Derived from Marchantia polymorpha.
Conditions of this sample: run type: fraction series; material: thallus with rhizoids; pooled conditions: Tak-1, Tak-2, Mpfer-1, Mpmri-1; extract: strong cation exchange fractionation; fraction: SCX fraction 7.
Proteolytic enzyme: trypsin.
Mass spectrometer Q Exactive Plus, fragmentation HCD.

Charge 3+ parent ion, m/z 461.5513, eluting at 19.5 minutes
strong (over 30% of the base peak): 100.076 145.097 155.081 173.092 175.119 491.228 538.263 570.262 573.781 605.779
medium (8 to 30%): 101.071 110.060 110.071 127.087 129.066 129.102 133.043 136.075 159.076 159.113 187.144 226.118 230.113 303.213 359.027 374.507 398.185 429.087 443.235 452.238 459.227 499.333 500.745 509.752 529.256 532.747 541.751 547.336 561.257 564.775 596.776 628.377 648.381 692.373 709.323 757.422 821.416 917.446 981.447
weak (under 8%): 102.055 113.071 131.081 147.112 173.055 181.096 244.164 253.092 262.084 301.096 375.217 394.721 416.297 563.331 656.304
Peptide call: ATAGTC[+57.0215]EEM[+15.9949]LKR (very strong)
PTMs: carbamidomethylation on C6 and oxidation on M9 | Formula: C54H95N17O21S2 | Calculated mass: 1381.6330 Da | Error: -0.7 ppm | Share of listed intensity explained: 68% | Backbone bonds with an ion: 11 of 11 | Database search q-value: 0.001 | Source protein: Ribulose bisphosphate carboxylase large chain (rbcL, P06292) | Position in protein: 242-253 | Taxon: Marchantia polymorpha | Observed mass: 1381.632 Da | Peptide ends: one end was not made by the enzyme | Order not fixed by the main ion series: none
Assigned peaks:
101.07 → AG-CO internal
102.06 → imm E
129.07 → AG internal
131.08 → GT-CO internal
133.04 → imm C(cam)
145.10 → a2
155.08 → b2-H2O
159.08 → GT internal
173.09 → b2
175.12 → y1
226.12 → b3-H2O
230.11 → TAG internal
262.08 → TC[+57.0215] internal
303.21 → y2
416.30 → y3
459.23 → y7-CH4SO(2+)
491.23 → y7(2+)
499.33 → y4-CH4SO
509.75 → y8-CH4SO(2+)
532.75 → y8-H2O(2+)
538.26 → y9-CH4SO(2+)
541.75 → y8(2+)
561.26 → y9-H2O(2+)
563.33 → y4
570.26 → y9(2+)
573.78 → y10-CH4SO(2+)
596.78 → y10-H2O(2+)
605.78 → y10(2+)
628.38 → y5-CH4SO
656.30 → y11(2+)
692.37 → y5
757.42 → y6-CH4SO
821.42 → y6
917.45 → y7-CH4SO
981.45 → y7